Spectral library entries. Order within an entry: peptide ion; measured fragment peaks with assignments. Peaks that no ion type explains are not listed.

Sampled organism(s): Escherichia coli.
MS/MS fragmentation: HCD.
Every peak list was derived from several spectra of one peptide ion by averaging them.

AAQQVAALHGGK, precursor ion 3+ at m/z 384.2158
84.04 48 Imm-Q-NH3
84.08 55 Imm-K-NH3
86.10 59 Imm-L/I
101.07 40 Imm-Q
110.07 100 Imm-H
115.09 73 a2
129.10 46 y1-H2O
130.09 19 y1-NH3
143.08 32 b2
143.12 9 int VA-CO
147.11 23 y1
167.09 3 int HG-CO
171.11 6 int VA
195.09 22 int HG
199.61 9 y4²⁺
200.10 9 int AQ
200.14 9 int QV-CO
204.13 7 y2
223.16 4 int LH-CO
228.13 3 int QV
251.15 6 int LH
252.11 3 int HGG
256.15 4 y5²⁺
257.12 6 int QQ
261.16 32 y3
271.14 3 b3
291.67 7 y6²⁺
308.17 8 int LHG
322.19 5 int ALH
327.19 13 y7²⁺
376.72 5 y8²⁺
380.20 9 y4-H2O
393.22 4 int AALH
398.21 30 y4
432.24 11 y9-NH3²⁺
480.26 7 b5-H2O
481.24 3 b5-NH3
496.27 7 y10-NH3²⁺
511.30 13 y5
582.33 17 y6
653.37 23 y7
752.44 6 y8
Confidence: 0.99

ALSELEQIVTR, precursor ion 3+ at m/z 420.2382
157.13 73 a2
158.09 20 y1-NH3
175.12 85 y1
185.13 27 b2
189.09 24 int SE-CO
199.07 8 int SE-H2O
217.08 40 int SE
240.10 9 int EQ-H2O
254.15 11 b3-H2O
258.11 7 int EQ
259.14 19 y2-NH3
272.16 8 b3
276.17 48 y2
299.69 8 y5-H2O²⁺
357.22 7 y3-H2O
358.21 8 y3-NH3
375.24 100 y3
383.19 16 b4-H2O
401.20 12 b4
459.21 5 int SELE
488.32 55 y4
599.35 19 y5-NH3
616.38 34 y5
727.41 6 y6-H2O
745.42 19 y6
858.50 17 y7
Confidence: 0.99